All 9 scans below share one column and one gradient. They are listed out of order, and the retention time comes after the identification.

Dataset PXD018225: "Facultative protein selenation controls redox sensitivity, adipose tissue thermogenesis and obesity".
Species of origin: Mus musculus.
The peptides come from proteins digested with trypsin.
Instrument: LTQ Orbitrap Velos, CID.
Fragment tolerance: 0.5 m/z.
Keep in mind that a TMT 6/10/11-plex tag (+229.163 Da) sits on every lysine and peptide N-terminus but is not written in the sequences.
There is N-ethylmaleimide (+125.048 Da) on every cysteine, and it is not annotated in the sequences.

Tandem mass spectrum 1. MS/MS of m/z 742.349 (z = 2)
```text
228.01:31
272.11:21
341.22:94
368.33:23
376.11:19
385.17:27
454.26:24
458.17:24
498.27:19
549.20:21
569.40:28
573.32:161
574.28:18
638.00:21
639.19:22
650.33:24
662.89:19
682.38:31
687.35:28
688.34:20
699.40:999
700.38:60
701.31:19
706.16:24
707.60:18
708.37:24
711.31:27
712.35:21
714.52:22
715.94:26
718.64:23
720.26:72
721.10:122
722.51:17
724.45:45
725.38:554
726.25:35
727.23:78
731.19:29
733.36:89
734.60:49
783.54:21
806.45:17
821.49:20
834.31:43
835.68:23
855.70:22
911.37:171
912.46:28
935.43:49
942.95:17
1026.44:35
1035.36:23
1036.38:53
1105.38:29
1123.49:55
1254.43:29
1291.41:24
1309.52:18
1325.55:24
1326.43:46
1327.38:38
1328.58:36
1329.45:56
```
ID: CDNFTTSWR, probability 99%
Fragment assignments: {"458.17": "b1", "549.20": "y4", "573.32": "b2", "574.28": "b2 M+1", "650.33": "y5", "687.35": "b3", "733.36": "p-H2O 2+", "834.31": "b4", "911.37": "y7", "912.46": "y7 M+1", "935.43": "b5", "1026.44": "y8", "1036.38": "b6", "1105.38": "b7-H2O", "1123.49": "b7", "1309.52": "b8"}
RT: 40.0 min

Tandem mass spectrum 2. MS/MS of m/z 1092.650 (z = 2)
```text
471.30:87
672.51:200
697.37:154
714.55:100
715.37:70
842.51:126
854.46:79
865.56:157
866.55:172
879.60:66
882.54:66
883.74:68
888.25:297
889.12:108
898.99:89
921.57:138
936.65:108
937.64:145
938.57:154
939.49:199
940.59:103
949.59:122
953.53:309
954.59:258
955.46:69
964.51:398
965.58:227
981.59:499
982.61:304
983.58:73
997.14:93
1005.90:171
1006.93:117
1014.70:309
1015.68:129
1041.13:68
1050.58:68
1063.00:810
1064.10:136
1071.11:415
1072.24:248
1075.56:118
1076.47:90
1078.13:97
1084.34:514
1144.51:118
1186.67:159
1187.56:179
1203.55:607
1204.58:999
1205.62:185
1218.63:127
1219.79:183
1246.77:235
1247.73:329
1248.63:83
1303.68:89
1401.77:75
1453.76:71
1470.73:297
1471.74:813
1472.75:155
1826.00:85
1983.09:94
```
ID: LQSRPAVPPAPGPGQLTLR, probability 99%
Fragment assignments: {"471.30": "b2", "672.51": "b11 2+", "697.37": "b4-NH3", "714.55": "b4", "854.46": "a6", "865.56": "b6-NH3", "882.54": "b6", "921.57": "y18 2+ or y9-NH3", "938.57": "y9", "953.53": "a7", "964.51": "b7-NH3", "965.58": "b7-NH3 M+1", "981.59": "b7", "982.61": "b7 M+1", "1050.58": "a8", "1186.67": "y12-NH3", "1203.55": "y12", "1246.77": "b10", "1453.76": "y15-NH3", "1470.73": "y15"}
RT: 41.5 min

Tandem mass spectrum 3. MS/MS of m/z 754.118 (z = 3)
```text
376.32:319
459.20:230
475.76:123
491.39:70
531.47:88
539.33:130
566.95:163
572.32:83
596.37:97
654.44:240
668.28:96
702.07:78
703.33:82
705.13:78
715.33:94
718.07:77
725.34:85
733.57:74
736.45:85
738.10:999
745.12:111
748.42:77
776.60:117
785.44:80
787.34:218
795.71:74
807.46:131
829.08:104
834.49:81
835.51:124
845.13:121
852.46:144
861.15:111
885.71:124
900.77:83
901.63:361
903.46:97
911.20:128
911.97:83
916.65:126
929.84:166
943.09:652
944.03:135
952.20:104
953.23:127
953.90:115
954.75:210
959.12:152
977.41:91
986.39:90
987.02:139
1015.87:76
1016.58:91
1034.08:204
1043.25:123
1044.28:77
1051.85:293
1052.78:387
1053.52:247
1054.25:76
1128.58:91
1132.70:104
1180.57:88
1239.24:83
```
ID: NDIVNMLVGNKIDK, probability 99%
Fragment assignments: {"376.32": "y1", "459.20": "b2", "491.39": "y2", "566.95": "y6 2+", "572.32": "b3", "654.44": "b4-NH3", "738.10": "y9 2+", "748.42": "p-H2O 3+", "785.44": "b5", "795.71": "y10 2+", "829.08": "b11 2+", "845.13": "y11 2+", "885.71": "b12 2+", "901.63": "y12 2+", "916.65": "b6", "943.09": "b13 2+", "959.12": "y13 2+", "1128.58": "b8", "1132.70": "y6"}
RT: 83.0 min

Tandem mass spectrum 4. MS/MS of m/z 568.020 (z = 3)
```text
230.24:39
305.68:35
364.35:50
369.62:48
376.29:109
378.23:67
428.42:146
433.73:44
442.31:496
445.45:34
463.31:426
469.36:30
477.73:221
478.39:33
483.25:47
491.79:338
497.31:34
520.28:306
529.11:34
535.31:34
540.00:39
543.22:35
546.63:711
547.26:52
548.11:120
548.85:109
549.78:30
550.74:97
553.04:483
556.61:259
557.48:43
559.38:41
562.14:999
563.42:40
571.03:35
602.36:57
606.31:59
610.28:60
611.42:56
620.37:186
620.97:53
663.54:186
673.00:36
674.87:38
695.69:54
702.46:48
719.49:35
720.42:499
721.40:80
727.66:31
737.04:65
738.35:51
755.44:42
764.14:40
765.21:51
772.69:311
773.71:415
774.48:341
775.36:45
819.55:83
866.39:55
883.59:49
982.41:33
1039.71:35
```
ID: RQLQQVGTVSK, probability 99%
Fragment assignments: {"376.29": "y1", "378.23": "b4 2+", "442.31": "b5 2+", "463.31": "y2", "491.79": "b6 2+", "497.31": "b2-NH3", "520.28": "b7 2+", "562.14": "p-H2O 3+", "571.03": "b8 2+", "620.37": "b9 2+", "663.54": "y4", "702.46": "y5-H2O", "720.42": "y5", "721.40": "y5 M+1", "755.44": "b4", "819.55": "y6", "883.59": "b5", "1039.71": "b7"}
RT: 21.2 min

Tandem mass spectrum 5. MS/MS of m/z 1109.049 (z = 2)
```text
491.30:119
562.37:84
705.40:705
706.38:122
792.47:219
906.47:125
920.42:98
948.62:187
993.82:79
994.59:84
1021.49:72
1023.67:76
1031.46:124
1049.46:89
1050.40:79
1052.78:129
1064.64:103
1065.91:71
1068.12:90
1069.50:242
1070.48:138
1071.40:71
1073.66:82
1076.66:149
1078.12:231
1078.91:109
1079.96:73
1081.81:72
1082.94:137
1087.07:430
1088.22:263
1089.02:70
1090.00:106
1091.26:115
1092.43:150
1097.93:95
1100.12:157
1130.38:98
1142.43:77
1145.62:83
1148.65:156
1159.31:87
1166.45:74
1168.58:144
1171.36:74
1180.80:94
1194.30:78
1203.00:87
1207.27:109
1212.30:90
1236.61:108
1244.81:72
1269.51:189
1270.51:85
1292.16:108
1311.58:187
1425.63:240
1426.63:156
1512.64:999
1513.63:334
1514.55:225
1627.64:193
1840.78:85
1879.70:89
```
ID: FNVDGWTVYNPVEEYR, probability 99%
Fragment assignments: {"491.30": "b2", "562.37": "a3", "705.40": "b4", "706.38": "b4 M+1", "792.47": "y6", "906.47": "y7", "920.42": "a6", "948.62": "b6", "1021.49": "a7", "1031.46": "b7-H2O", "1049.46": "b7", "1069.50": "y8", "1070.48": "y8 M+1", "1100.12": "p-H2O 2+", "1148.65": "b8", "1168.58": "y9", "1269.51": "y10", "1270.51": "y10 M+1", "1311.58": "b9", "1425.63": "b10", "1426.63": "b10 M+1", "1512.64": "y12", "1513.63": "y12 M+1", "1627.64": "y13", "1840.78": "y15", "1879.70": "b14"}
RT: 94.5 min

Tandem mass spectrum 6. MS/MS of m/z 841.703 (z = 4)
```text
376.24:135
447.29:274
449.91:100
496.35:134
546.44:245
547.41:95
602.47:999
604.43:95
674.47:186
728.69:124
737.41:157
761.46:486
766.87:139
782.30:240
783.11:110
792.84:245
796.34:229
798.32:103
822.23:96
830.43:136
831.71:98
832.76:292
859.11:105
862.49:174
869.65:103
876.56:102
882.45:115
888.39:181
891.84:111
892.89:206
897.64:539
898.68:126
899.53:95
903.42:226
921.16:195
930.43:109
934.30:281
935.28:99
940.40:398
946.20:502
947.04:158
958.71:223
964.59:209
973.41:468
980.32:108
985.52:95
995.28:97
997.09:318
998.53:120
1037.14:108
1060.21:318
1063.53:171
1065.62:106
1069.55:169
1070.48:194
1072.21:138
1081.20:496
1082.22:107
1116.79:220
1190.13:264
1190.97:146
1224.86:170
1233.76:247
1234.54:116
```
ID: EQFKPDMTQVLDCIFSHSQVAK, probability 99%
Fragment assignments: {"376.24": "y1", "447.29": "y2", "449.91": "y6 2+", "496.35": "b4 2+", "546.44": "y3", "547.41": "y3 M+1", "602.47": "b6 2+", "674.47": "y4", "761.46": "y5", "888.39": "b11 2+", "897.64": "b18 3+", "940.40": "b19 3+", "946.20": "b12 2+", "973.41": "b20 3+", "985.52": "y7", "997.09": "b21 3+", "1060.21": "b13 2+", "1081.20": "y16 2+", "1116.79": "b14 2+", "1190.13": "b15 2+", "1233.76": "b16 2+"}
RT: 135.0 min

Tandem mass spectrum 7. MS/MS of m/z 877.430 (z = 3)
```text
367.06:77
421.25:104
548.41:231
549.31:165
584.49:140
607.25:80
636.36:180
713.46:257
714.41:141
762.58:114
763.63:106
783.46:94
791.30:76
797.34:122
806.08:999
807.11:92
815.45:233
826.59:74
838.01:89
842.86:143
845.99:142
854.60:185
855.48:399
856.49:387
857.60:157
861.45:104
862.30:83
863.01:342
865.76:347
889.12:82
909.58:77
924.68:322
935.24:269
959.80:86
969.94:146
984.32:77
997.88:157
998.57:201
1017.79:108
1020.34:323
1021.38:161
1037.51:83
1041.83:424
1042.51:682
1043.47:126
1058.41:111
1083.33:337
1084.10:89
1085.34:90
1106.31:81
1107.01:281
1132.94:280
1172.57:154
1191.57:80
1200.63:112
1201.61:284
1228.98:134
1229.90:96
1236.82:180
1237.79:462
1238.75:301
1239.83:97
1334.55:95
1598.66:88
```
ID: QLIEPVQYDEQGM[+15.9949]AFSTSEGR, probability 99%
Fragment assignments: {"584.49": "b3", "636.36": "y6", "713.46": "b4", "714.41": "b4 M+1", "783.46": "y7", "797.34": "y14 2+", "815.45": "b12 2+", "854.60": "y8", "861.45": "y15 2+", "889.12": "b13 2+", "909.58": "b6", "924.68": "b14 2+", "959.80": "y17 2+", "984.32": "y9-NH3", "1037.51": "b7", "1041.83": "b16 2+", "1058.41": "y10", "1083.33": "b17-H2O 2+", "1228.98": "b20 2+"}
RT: 53.0 min

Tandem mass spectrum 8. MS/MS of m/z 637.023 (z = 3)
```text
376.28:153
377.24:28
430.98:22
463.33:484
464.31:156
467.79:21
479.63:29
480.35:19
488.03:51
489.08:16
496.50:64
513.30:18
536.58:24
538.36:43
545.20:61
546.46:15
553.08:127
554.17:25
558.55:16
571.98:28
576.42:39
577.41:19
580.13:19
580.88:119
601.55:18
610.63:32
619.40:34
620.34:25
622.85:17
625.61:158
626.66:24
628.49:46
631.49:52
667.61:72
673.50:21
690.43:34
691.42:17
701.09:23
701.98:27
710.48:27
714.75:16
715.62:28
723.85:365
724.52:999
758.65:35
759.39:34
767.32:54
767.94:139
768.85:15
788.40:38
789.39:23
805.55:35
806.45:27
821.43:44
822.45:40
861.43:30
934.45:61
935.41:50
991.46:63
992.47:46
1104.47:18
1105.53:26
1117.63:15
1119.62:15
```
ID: EEFWLGLDNLSK, probability 99%
Fragment assignments: {"376.28": "y1", "377.24": "y1 M+1", "463.33": "y2", "464.31": "y2 M+1", "553.08": "b7 2+", "576.42": "y3", "577.41": "y3 M+1", "690.43": "y4", "691.42": "y4 M+1", "723.85": "b10 2+", "788.40": "y5-NH3", "789.39": "y5-NH3 M+1", "805.55": "y5", "821.43": "b4", "934.45": "b5", "991.46": "b6", "992.47": "b6 M+1"}
RT: 102.1 min

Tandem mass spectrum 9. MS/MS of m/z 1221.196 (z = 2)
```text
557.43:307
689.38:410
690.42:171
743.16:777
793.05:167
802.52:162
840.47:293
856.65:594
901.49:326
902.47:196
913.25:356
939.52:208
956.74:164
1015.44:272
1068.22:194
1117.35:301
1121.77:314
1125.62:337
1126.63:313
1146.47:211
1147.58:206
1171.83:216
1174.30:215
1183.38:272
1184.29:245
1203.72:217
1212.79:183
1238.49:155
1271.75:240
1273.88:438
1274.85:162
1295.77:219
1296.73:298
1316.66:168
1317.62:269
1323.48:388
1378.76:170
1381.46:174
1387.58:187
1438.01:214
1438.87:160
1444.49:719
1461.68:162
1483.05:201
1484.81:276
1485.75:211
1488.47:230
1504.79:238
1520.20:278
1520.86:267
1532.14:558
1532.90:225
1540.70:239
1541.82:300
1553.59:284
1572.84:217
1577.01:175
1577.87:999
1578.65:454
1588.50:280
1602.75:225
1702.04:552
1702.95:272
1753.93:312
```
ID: VASSDLVNMGISVVSYTLK, probability 99%
Fragment assignments: {"689.38": "b5", "690.42": "b5 M+1", "802.52": "b6", "840.47": "y5", "901.49": "b7", "902.47": "b7 M+1", "939.52": "y6", "1015.44": "b8", "1125.62": "y8", "1146.47": "b9", "1203.72": "b10", "1238.49": "y9", "1295.77": "y10", "1316.66": "b11", "1484.81": "b13-H2O", "1540.70": "y12"}
RT: 147.0 min